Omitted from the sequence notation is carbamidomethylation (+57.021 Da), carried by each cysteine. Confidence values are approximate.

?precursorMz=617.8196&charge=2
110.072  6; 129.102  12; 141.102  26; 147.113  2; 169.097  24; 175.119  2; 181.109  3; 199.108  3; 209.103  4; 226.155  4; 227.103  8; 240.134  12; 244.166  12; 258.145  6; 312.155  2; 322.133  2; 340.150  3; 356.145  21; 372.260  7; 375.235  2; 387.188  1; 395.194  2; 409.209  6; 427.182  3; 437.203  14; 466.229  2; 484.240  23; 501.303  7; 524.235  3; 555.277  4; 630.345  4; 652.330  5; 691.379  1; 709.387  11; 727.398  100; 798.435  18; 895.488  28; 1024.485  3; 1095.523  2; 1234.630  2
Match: [Gln->pyro-Glu]-QDLPAPEEKPK
Probability correct: 99%
Elemental formula: C55H87N13O19 | Theoretical neutral mass: 1233.6241 Da | Cleavages seen: 8 of 10 | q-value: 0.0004
Peaks accounted for: 129.102 = y1-H2O | 141.102 = int. PA-CO | 147.113 = y1 | 169.097 = int. PA | 199.108 = int. PE-CO | 226.155 = y2-H2O | 227.103 = int. PE | 240.134 = int. EK-H2O | 244.166 = y2 | 258.145 = int. EK | 312.155 = a3 | 340.150 = b3 | 356.145 = int. PEE | 372.260 = y3 | 387.188 = int. EEK | 395.194 = int. PAPE | 409.209 = a4 | 427.182 = int. APEE | 437.203 = b4 | 484.240 = int. PEEK | 501.303 = y4 | 524.235 = int. PAPEE | 630.345 = y5 | 652.330 = int. PAPEEK | 709.387 = y6-H2O | 727.398 = y6 | 798.435 = y7 | 895.488 = y8 | 1234.630 = parent

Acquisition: Species in the dataset: Spodoptera frugiperda and Trichoplusia ni. Recorded for this sample: strain: Sf21; material: cells; extract: tryptic peptides, high pH reversed-phase prefractionated; method: MaxQuant Andromeda peak list, HCD FTMS. enzyme=trypsin. Where isotope peaks gave a fragment's charge, it was converted to its singly charged m/z.